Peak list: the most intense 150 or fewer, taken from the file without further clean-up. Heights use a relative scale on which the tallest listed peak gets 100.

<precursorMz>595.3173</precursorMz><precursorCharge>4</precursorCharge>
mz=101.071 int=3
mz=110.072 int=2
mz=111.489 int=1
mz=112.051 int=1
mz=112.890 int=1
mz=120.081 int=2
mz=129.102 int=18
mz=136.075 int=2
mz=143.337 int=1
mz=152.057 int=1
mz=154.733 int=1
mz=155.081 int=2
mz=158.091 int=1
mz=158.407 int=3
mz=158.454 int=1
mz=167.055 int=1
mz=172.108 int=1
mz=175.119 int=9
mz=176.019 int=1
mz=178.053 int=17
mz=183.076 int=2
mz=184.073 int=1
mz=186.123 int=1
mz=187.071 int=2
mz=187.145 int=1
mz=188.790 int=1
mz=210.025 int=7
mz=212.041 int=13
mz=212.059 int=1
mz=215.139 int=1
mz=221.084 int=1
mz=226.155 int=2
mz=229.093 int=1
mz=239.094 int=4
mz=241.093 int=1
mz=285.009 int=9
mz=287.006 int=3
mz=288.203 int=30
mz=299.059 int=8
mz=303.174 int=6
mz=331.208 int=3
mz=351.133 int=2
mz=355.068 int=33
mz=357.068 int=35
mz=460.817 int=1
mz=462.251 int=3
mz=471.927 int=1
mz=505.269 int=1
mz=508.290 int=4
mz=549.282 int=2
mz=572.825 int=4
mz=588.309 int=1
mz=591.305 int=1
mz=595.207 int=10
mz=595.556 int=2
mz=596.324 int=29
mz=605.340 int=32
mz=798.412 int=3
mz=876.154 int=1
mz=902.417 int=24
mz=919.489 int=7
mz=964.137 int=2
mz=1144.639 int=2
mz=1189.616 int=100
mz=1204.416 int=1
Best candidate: QAQSLAGKGYETPKSNLPSVFR
How sure: about even, 60%
Ions assigned: y5+ = 605.340; y1+ = 175.119; y8+ = 919.489; y5++ = 303.174; y4+ = 508.290; y10++ = 572.825; a1+ = 101.071; imm(F) = 120.081; y10+ = 1144.639; imm(Y) = 136.075; b2-NH3+ = 183.076; y5-NH3+ = 588.309; a2+ = 172.108; y1-NH3+ = 158.091

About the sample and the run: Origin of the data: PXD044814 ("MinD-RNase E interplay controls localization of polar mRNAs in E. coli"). This one is from Escherichia coli. The enzyme used for digestion was trypsin. Mass spectrometer used: Q Exactive Plus. Where isotope peaks gave a fragment's charge, it was converted to its singly charged m/z.